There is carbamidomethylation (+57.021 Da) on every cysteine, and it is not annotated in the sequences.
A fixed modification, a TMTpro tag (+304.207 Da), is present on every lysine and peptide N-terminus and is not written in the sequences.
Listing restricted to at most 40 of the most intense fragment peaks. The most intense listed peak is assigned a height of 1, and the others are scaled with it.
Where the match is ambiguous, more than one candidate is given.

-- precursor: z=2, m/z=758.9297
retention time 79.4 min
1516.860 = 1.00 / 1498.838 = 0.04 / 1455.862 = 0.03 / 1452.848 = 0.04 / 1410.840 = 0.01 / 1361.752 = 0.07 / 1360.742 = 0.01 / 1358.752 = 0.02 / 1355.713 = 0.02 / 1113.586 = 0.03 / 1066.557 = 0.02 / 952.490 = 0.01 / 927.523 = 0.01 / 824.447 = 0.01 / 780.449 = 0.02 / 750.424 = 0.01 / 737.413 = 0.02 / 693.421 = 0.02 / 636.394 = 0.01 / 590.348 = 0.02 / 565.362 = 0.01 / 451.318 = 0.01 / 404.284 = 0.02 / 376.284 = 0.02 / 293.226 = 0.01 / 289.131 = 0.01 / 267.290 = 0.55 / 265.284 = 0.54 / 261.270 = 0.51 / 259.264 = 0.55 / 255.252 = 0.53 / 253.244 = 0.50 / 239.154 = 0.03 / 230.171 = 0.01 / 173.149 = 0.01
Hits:
  VGEFSGANK, 0.90
Mods: only the fixed ones; Elemental formula: C55[13C]14H111N13[15N]4O20; Calculated mass: 1515.8542 Da; Bond coverage: 7 of 8; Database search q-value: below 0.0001; Stretches of unproven order: G2-E3
Peak identities: a1 at 376.284, b1 at 404.284, y1 at 451.318, y2 at 565.362, b3 at 590.348, y3 at 636.394, y4 at 693.421, b4 at 737.413, parent-NH3^2+ at 750.424, y5 at 780.449, b5 at 824.447, y6 at 927.523, b7 at 952.490, b8 at 1066.557, y8 at 1113.586, parent at 1516.860

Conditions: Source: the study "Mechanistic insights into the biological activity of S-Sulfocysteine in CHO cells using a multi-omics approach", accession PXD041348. This sample is of Cricetulus griseus origin. Recorded for this sample: run type: fraction series; strain: CHO-K1 GS; material: cells; extract: tryptic peptides, high pH reversed-phase fraction; fraction: fraction 3. Cleaved with trypsin. Spectra from timsTOF Pro.